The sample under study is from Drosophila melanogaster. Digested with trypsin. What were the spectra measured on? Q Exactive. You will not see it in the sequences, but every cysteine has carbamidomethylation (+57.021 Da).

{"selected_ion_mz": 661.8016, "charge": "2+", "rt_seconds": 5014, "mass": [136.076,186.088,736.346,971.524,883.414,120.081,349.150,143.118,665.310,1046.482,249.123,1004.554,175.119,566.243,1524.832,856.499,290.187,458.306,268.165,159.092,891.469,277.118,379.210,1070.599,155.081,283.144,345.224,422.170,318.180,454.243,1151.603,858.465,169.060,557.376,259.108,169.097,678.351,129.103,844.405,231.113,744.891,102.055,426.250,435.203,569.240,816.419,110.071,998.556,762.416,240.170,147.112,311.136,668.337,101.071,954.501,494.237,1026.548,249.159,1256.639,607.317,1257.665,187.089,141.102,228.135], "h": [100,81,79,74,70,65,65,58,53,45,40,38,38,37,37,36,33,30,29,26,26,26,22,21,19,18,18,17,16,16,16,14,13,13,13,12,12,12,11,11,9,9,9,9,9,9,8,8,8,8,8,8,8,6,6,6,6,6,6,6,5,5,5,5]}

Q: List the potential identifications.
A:
  EFYFAVMMER: very high

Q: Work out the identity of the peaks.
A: 102.055 = a1 | 120.081 = immonium F | 136.076 = immonium Y | 175.119 = y1 | 249.123 = a2 | 259.108 = b2-H2O | 277.118 = b2 | 318.180 = internal FAV | 422.170 = b3-H2O | 435.203 = y3 | 566.243 = y4 | 569.240 = b4-H2O | 665.310 = y5 | 736.346 = y6 | 883.414 = y7 | 1046.482 = y8
Apparently also in the isolation window: GQYIPGLWVDGNQVLAVR [z=3] - 186.088 = b2 | 345.224 = y3 | 349.150 = b3 | 458.306 = y4 | 557.376 = y5 | 856.499 = y8 | 971.524 = y9 | 1070.599 = y10